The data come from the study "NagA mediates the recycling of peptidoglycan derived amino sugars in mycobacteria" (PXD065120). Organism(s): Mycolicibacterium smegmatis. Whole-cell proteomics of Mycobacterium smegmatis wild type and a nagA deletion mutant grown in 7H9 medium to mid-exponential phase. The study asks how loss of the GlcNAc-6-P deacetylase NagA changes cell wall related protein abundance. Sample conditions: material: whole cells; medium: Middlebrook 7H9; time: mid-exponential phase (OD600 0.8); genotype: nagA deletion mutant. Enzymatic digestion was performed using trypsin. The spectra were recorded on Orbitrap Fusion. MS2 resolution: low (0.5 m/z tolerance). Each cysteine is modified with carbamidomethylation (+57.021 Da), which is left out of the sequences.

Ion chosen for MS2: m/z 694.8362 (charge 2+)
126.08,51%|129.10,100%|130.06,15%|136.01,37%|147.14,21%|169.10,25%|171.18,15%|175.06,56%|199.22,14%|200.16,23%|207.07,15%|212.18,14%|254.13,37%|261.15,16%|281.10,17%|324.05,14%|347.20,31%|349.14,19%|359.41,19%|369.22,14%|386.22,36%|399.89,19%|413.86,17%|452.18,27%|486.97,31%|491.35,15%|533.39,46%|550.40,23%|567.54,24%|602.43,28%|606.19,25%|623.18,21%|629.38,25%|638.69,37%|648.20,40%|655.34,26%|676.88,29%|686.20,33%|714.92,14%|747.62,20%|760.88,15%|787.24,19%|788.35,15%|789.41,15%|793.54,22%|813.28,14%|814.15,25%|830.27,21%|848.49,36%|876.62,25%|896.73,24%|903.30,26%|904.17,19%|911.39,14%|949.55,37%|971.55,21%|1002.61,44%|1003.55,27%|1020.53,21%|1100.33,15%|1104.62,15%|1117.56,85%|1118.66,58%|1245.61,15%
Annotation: y11 = 1117.56, y11 M+1 = 1118.66, y1 = 175.06, y5 = 533.39, y6 = 648.20, b2-H2O = 254.13, y9 = 949.55, y8 = 848.49, precursor-H2O^2 = 686.20, y3 = 347.20, y10 = 1020.53, y7 = 747.62, y12 = 1245.61, b3 = 369.22
Possible peptides:
1. (ac)-TQPATTVDADTAR	99%
Modified residues: acetylation on the N-terminus
Chemical formula: C56H93N17O24
Calculated mass: 1387.6579 Da
Mass error: -0.1 ppm
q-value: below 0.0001
Precursor neutral mass: 1387.658 Da
Residues whose order the peaks leave open: A9-D10, T11-A12